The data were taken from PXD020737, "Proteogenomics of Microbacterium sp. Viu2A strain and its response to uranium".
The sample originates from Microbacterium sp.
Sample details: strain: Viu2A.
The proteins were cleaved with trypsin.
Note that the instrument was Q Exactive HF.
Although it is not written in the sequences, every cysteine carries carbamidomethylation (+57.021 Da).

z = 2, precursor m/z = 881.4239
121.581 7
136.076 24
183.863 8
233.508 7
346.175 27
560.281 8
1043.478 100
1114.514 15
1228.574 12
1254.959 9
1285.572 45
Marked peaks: y4 (560.281), y9 (1043.478), y10 (1114.514), y11 (1228.574), y12 (1285.572), b3-H2O (346.175), immonium Y (136.076)
Proposed peptide: ISYLGNAPAADEQQER (90%)
Modified residues: none; Elemental formula: C74H116N22O28; Calculated monoisotopic mass: 1760.8329 Da; Precursor mass error: +0.2 ppm; Backbone bonds with an ion: 5 of 15; Observed mass: 1760.833 Da; Order not fixed by the main ion series: I1-L4, P8-E12, Q13-R16